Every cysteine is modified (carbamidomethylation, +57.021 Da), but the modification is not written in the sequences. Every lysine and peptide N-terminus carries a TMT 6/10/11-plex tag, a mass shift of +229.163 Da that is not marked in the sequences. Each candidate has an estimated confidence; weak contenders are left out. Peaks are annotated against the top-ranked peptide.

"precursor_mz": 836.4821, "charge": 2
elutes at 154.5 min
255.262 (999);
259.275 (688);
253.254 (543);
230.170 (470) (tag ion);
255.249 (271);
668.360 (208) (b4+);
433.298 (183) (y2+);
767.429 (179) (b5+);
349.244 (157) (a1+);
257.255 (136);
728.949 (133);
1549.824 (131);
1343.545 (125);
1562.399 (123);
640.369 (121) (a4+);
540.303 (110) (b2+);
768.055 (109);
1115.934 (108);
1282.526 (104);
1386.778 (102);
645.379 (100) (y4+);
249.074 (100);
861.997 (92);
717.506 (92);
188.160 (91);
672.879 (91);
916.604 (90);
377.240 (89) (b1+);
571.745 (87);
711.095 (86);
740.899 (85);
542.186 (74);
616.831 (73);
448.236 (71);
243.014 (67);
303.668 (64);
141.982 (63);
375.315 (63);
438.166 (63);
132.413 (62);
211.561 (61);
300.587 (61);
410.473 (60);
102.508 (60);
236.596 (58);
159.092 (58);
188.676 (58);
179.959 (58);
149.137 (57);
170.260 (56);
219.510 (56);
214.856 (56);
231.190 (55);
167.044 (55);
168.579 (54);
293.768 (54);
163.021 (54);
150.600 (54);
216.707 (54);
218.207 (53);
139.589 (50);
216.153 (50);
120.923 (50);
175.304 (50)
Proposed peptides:
1. FYGAVFLPDGK: fairly high
Modifications: only the fixed ones; Formula: C76[13C]8H124N14[15N]2O19; Cleavages seen: 6 of 10; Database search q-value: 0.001; Source protein: Uncharacterized protein (MGAL_10B014376, A0A8B6HNV5); Neutral mass: 1670.950 Da; Order not shown by the fragments: G3-A4, F6-L7, P8-D9, G10-K11

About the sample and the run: The sample was obtained from Mytilus galloprovincialis. Protease for the digest: trypsin. The mass spectrometer used for acquisition was LTQ Orbitrap Elite.